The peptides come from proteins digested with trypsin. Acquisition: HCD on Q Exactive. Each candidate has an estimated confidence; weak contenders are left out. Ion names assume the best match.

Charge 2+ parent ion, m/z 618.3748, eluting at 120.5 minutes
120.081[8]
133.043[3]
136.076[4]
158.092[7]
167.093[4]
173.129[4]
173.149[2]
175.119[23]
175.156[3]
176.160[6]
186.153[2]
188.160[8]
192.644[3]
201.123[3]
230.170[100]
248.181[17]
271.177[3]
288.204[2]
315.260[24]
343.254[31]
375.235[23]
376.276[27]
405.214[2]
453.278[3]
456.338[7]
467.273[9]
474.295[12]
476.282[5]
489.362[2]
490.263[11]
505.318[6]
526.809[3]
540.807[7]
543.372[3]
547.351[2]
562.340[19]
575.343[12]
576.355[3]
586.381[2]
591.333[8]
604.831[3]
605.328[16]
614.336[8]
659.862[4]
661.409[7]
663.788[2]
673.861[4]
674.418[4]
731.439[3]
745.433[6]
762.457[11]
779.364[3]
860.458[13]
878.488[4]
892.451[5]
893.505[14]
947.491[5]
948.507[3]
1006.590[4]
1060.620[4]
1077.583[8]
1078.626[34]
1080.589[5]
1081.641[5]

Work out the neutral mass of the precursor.
Subtract 1.00728 from the m/z and multiply the result by 2: 1234.735 Da.

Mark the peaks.
376.276 is y1 +K[+229.1629] | 505.318 is y2 +E | 562.340 is y3 +G | 661.409 is y4 +V | 762.457 is y5 +T | 893.505 is y6 +M | 343.254 is b1 +[+229.1629]-I | 474.295 is b2 +M | 575.343 is b3 +T | 674.418 is b4 +V | 731.439 is b5 +G | 745.433 is y5-17 | 315.260 is a1 | 547.351 is a3 | 230.170 is whole tag

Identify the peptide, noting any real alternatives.
  [+229.1629]-IMTVGEK[+229.1629] - 0.99

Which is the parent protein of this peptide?
Pulmonary surfactant-associated protein A1 (SFTPA1, Q8IWL2), residues 131 to 137 (shared; other genes: 1).

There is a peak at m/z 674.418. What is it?
Identity of m/z 674.418: b4 - the first 4 residues (IMTV), charge 1+.

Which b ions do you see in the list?
b1, b2, b3, b4 and b5.

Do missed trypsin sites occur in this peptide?
The peptide contains none.